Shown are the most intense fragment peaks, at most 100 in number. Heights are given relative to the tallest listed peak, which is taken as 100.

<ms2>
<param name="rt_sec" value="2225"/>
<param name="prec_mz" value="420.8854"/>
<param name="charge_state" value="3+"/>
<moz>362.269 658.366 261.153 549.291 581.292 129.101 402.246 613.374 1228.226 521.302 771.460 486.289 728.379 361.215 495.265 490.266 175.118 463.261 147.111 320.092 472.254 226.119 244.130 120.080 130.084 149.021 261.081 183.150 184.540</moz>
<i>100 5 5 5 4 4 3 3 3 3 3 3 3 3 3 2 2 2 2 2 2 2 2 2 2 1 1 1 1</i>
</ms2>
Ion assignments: 147.111 y1; 261.153 y2; 521.302 y4; 658.366 y5; 771.460 y6; 495.265 y8(2+); 581.292 y10(2+); 130.084 y1-NH3; 549.291 y10-CH4SO(2+); 129.101 a2; 244.130 a3; 120.080 imm(F)
Possible identities: {"VGDM[+15.9949]ALHFLNK": 0.99}
Theoretical neutral mass: 1259.6332 Da
Mass error: +0.9 ppm
Intensity explained: 22%
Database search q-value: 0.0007
Protein's organism: Drosophila melanogaster
Residues whose order the peaks leave open: G2-D3, M4-A5, F8-L9

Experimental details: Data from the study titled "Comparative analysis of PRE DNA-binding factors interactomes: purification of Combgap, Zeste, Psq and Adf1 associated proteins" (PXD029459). Species of origin: Drosophila melanogaster. Affinity purification coupled to mass spectrometry was used to identify proteins associated with four Polycomb Response Element DNA-binding factors (Combgap, Psq, Zeste and Adf1) in Drosophila. Nuclear extracts from S2 cells were immunoprecipitated with polyclonal antibodies against each factor or with non-immune rabbit IgG as a control, each in triplicate. Sample conditions: strain: S2 cells; material: nuclear extract; extract: immunoprecipitation eluate. enzyme=trypsin. What were the spectra measured on? Orbitrap Fusion Lumos.